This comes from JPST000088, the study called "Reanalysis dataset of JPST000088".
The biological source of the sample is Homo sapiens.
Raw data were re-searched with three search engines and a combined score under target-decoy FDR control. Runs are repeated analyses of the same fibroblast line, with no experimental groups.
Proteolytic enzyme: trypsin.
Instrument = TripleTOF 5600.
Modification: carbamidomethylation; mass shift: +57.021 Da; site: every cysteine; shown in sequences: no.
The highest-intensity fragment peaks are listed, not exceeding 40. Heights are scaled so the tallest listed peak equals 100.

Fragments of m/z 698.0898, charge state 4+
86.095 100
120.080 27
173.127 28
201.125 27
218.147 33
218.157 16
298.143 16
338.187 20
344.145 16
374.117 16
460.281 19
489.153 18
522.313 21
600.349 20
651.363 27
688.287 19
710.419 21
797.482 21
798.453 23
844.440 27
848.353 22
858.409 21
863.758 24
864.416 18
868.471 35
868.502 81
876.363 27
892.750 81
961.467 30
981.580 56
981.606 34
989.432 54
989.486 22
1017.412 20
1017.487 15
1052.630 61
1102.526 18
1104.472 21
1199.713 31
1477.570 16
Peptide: LSDVDRDGMLDDEEFALASHLIEAK
Est. probability: 99%
PTMs: none | Monoisotopic mass: 2788.3225 Da | Mass error: +2.7 ppm | Explained intensity: 64% | Protein match: EH domain-containing protein 2 (EHD2, Q9NZN4) | Organism: Homo sapiens | Residues the ladder does not order: D3-G8, D11-E14, A18-S19, H20-L21, I22-E23, A24-K25
Matched peaks: 86.095 is imm. L/I, 120.080 is imm. F, 173.127 is a2, 201.125 is b2, 218.147 is y2, 298.143 is b3-18, 338.187 is int. SHL, 344.145 is int. LDD, 460.281 is y4, 489.153 is int. DDEE, 600.349 is y11(2+), 710.419 is y6, 858.409 is b8, 863.758 is y23(3+), 868.502 is y8, 892.750 is y24(3+), 981.580 is y9, 989.432 is b9, 1052.630 is y10, 1102.526 is b10, 1199.713 is y11